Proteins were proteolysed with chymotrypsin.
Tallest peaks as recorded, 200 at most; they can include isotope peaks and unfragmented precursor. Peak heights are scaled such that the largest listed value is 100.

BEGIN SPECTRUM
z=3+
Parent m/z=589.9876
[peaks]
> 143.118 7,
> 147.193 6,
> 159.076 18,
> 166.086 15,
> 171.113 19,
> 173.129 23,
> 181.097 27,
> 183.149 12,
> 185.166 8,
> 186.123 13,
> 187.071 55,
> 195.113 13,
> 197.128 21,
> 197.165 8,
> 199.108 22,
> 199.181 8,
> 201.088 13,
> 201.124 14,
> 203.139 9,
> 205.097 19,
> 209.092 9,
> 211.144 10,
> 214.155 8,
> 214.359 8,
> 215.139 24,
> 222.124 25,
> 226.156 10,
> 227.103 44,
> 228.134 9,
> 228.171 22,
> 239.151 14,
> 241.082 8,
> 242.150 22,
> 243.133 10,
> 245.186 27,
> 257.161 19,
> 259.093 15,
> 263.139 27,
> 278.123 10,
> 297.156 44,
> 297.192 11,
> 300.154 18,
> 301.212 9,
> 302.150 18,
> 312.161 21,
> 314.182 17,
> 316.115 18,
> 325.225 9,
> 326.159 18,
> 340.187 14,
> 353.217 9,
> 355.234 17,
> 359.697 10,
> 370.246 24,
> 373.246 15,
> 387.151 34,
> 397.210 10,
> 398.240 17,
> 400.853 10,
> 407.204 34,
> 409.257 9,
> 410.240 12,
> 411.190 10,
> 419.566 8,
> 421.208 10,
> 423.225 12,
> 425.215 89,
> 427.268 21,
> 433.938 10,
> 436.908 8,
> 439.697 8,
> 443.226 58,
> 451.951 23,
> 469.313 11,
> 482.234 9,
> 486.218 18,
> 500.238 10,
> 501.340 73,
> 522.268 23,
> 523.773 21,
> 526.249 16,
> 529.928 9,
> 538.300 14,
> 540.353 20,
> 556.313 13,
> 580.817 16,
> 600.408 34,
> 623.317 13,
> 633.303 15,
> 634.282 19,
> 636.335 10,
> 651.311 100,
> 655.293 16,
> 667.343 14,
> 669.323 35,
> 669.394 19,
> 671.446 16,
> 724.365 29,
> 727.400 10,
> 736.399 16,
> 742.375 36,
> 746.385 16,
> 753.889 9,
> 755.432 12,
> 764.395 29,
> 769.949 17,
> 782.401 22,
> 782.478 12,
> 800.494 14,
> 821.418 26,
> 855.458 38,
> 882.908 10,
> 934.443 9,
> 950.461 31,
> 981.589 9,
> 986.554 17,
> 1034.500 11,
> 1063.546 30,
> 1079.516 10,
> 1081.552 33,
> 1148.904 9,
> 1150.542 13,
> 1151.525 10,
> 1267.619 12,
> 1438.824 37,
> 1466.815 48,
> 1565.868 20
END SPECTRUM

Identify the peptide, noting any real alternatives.
EGKQPEIGEEAVKQLL
Estimated confidence: very high
Next best: none close

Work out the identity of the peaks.
159.076 a2 | 187.071 b2 | 245.186 y2 | 297.156 b3-H2O | 300.154 internal-EIG | 314.182 internal-GKQ | 316.115 internal-GEE | 326.159 b6-H2O++ | 340.187 internal-PEI | 355.234 y3-H2O | 370.246 internal-KQL | 373.246 y3 | 387.151 internal-GEEA | 397.210 internal-PEIG | 425.215 b4-H2O | 427.268 internal-AVKQ | 443.226 b4 | 469.313 internal-VKQL | 501.340 y4 | 522.268 b5-H2O | 526.249 internal-PEIGE | 600.408 y5 | 651.311 b6-H2O | 655.293 internal-PEIGEE | 669.323 b6 | 671.446 y6 | 727.400 y13++ | 764.395 b7-H2O | 782.401 b7 | 782.478 y7-H2O | 800.494 y7 | 821.418 b8-H2O | 950.461 b9-H2O | 986.554 y9 | 1150.542 b11-H2O | 1151.525 b11-NH3 | 1267.619 b12

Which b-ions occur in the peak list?
b2, b4, b6, b7 and b12.

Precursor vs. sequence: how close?
Theoretical m/z 589.9878; mass error -0.3 ppm.

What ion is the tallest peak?
m/z 651.311 is identified as b6-H2O, representing the first 6 residues (EGKQPE), charge 1+ after loss of water.